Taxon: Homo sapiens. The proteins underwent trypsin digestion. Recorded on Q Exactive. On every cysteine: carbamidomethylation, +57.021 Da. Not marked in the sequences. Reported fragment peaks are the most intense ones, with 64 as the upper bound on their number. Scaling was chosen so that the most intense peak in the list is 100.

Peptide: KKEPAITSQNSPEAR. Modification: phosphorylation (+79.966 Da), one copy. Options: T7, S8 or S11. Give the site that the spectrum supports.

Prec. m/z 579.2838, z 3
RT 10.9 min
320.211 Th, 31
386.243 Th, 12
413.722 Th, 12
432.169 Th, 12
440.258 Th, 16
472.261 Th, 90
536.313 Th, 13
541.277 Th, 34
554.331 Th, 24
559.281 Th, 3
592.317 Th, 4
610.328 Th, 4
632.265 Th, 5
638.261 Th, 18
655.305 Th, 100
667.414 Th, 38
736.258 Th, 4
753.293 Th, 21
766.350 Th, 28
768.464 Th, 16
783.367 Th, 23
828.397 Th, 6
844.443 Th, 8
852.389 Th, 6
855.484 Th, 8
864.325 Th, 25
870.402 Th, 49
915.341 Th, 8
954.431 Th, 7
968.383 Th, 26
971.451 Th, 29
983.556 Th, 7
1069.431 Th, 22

It sits on S11: KKEPAITSQNS(ph)PEAR. The site that agrees with y6 at 753.293, b8 at 855.484 and b9 at 983.556 is S11 and not S8. S11, not T7, is consistent with y6 at 753.293, b7 at 768.464 and y8 at 968.383.

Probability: 99%
Interpreted peaks:
- y8-H3PO4, 870.402
- b6, 667.414
- y5-H3PO4, 541.277
- y9-H3PO4, 971.451
- y8, 968.383
- y7-NH3, 864.325
- b5, 554.331
- y7-H3PO4, 783.367
- y9, 1069.431
- y6, 753.293
- b7, 768.464
- b5-H2O, 536.313
- b3, 386.243
- y7-H2O(2+), 432.169
- b8, 855.484
- b9, 983.556
- y6-NH3, 736.258